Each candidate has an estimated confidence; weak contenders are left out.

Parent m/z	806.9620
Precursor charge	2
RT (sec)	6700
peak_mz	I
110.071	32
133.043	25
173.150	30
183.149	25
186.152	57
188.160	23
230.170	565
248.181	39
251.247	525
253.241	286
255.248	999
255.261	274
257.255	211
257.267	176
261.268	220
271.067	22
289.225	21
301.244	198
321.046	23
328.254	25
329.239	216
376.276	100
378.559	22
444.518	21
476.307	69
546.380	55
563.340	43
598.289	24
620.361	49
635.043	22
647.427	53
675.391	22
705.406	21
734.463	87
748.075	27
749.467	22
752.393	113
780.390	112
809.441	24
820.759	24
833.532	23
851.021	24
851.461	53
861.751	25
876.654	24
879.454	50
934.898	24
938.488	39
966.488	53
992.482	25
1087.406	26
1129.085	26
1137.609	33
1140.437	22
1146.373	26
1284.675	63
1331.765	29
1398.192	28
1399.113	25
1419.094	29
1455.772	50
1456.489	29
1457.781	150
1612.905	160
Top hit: [TMT6plex]-VFSGC[Carbamidomethyl]VSTGLK[TMT6plex]
Conf.: 99%
Close rivals: n/a
Modifications: a TMT 6/10/11-plex tag on the N-terminus, carbamidomethylation on C5 and a TMT 6/10/11-plex tag on K11
Monoisotopic mass: 1611.9060 Da
Precursor error: +2.1 ppm
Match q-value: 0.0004
Observed mass: 1611.909 Da
Residues the ladder does not order: G9-L10
Peak identities: 133.043 Imm-C(cam); 230.170 whole tag; 301.244 a1; 329.239 b1; 376.276 y1; 476.307 b2; 546.380 y3; 563.340 b3; 620.361 b4; 647.427 y4; 734.463 y5; 752.393 a5; 780.390 b5; 833.532 y6; 851.461 a6; 879.454 b6; 966.488 b7; 1137.609 y9; 1284.675 y10; 1612.905 prec

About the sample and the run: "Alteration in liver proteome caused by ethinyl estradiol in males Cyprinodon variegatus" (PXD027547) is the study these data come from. The sample originates from Cyprinodon variegatus. Conditions of this sample: run type: fraction series; material: liver; sex: male; TMT mix: 5 ethinyl estradiol 100 ng/L pools and 5 solvent control (DMSO) pools; time: 7 days exposure. The digest was prepared with trypsin. Run on LTQ Orbitrap Elite.